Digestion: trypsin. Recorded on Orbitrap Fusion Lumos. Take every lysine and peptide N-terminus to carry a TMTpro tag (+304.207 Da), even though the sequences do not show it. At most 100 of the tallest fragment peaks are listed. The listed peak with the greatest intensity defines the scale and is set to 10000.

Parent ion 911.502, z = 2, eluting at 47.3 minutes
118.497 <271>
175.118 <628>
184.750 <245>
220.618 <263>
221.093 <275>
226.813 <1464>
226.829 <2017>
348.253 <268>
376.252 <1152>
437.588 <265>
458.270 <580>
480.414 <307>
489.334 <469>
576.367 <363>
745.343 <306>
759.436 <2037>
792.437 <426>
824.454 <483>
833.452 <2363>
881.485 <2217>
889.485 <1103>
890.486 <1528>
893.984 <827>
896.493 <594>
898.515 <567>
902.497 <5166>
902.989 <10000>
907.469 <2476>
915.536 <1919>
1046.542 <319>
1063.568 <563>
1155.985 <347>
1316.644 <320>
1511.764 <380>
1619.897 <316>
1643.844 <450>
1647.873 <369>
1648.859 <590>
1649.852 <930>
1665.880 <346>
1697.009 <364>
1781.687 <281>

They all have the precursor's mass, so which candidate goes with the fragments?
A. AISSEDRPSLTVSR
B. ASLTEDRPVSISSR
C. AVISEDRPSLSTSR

Best fit: A

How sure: high
Fragment assignments:
902.989 precursor-NH3++
902.497 precursor-H2O++
907.469 b(6)
759.436 y(7)
915.536 y(8)
376.252 b(1)
175.118 y(1)
458.270 y(8)++
898.515 y(8)-NH3
1063.568 b(7)
824.454 b(13)++
489.334 b(2)
792.437 b(5)
1647.873 b(13)
576.367 b(3)
1316.644 y(12)-NH3
1046.542 b(7)-NH3
1619.897 a(13)
348.253 a(1)